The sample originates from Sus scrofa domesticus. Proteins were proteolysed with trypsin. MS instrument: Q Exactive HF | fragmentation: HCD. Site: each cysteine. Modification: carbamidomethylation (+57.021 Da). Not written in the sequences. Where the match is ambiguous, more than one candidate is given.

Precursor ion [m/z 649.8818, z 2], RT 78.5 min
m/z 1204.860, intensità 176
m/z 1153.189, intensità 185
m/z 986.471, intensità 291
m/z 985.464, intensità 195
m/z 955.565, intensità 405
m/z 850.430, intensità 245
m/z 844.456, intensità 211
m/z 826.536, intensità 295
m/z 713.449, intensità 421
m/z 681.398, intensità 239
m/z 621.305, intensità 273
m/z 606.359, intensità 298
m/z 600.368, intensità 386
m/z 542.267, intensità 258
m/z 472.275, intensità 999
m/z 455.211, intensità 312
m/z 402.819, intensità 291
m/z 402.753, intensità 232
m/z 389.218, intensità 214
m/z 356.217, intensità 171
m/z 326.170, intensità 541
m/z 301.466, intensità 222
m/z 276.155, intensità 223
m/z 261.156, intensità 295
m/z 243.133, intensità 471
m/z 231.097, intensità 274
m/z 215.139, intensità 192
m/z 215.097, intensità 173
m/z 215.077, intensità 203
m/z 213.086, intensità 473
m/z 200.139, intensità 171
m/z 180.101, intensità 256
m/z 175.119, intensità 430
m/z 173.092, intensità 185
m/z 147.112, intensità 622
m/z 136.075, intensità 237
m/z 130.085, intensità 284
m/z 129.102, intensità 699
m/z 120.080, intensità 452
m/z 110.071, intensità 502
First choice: ETLELLKPVEK (very high)
Calculated monoisotopic mass: 1297.7493 Da; Bonds covered: 7 of 10; Observed mass: 1297.749 Da
Fragment assignments:
y1 +K: 147.112
y2 +E: 276.155
y4 +PV: 472.275
y5 +K: 600.368
y6 +L: 713.449
y7 +L: 826.536
b2 +ET: 231.097
y1-H2O: 129.102
y1-NH3: 130.085
b2-H2O: 213.086
b3-H2O: 326.170
b4-H2O: 455.211
internal-TL: 215.139
internal-LE: 243.133
internal-LEL: 356.217